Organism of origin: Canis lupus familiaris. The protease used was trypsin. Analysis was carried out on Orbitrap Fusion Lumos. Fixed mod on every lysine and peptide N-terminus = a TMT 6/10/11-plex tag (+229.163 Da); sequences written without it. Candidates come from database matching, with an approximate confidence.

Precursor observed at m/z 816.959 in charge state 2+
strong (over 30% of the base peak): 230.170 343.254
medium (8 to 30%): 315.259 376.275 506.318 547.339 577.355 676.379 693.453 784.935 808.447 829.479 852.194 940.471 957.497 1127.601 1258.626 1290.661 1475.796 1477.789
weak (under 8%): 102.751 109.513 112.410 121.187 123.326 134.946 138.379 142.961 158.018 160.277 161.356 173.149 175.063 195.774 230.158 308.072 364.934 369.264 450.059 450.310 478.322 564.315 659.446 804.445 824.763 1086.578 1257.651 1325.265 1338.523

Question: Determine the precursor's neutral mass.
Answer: 1631.903 Da, which is the difference m/z − 1.00728 multiplied by 2.

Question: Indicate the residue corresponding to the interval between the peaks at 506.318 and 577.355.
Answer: Here the gap is 71.037, a match for alanine (A) with its residue mass of 71.037.

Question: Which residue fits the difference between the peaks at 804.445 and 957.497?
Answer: Measured gap 153.052 versus residue mass 153.054: a match to histidine (H) with oxidation.

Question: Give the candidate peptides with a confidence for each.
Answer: LYAVH(ox)QEGNK (90%)

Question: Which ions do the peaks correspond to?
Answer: 230.17 [tag ion]; 315.26 [a1]; 343.25 [b1]; 376.28 [y1]; 478.32 [a2]; 506.32 [b2]; 547.34 [y3]; 577.36 [b3]; 676.38 [y4]; 804.45 [y5]; 808.45 [prec-NH3^2]; 829.48 [b5]; 940.47 [y6-NH3]; 957.50 [y6]; 1086.58 [b7]; 1127.60 [y8]; 1257.65 [b9]; 1290.66 [y9]

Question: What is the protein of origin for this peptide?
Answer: T-complex protein 1 subunit theta (CCT8, A0A8I3P949), residues 623 to 632 (other genes whose proteins hold it: 6).